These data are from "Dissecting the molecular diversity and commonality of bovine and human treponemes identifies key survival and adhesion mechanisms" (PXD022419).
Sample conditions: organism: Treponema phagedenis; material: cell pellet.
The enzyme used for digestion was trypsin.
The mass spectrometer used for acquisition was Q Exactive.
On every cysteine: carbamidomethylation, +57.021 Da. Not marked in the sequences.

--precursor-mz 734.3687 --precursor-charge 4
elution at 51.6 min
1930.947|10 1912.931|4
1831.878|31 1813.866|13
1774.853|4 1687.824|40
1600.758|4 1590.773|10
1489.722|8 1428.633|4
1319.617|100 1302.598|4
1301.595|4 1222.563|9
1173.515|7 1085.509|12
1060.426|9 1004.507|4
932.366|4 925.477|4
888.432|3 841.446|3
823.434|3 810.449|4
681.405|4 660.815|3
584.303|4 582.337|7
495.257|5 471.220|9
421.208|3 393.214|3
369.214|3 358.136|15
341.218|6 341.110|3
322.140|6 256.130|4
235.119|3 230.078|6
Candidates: {"DNQILVTGYVGSPTGLPHCDEVGHQLK": "secure"}
Modifications: only the fixed ones
Molecular formula: C127H200N36O42S
Error: +3.9 ppm
Cleavages seen: 18 of 26
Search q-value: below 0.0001
Source protein: Cell division protein DedD (FUT82_00650, A0A0B7GUI1)
Observed mass: 2933.446 Da
Peak annotations: y11 at 1319.617 | y15 at 1687.824 | y17 at 1831.878 | b3 at 358.136 | y17-18 at 1813.866 | y9 at 1085.509 | y14 at 1590.773 | y18 at 1930.947 | y10 at 1222.563 | b4 at 471.220 | y13 at 1489.722 | y5 at 582.337 | internal-TGY at 322.140 | b2 at 230.078 | y16 at 1774.853 | y8 at 925.477 | b5 at 584.303 | y18-18 at 1912.931 | y6 at 681.405 | internal-PTG at 256.130 | y11-17 at 1302.598 | y7 at 810.449 | b9 at 1004.507 | internal-VTGY at 421.208 | b8 at 841.446 | internal-PTGL at 369.214 | internal-PH at 235.119 | b3-17 at 341.110 | b8-18 at 823.434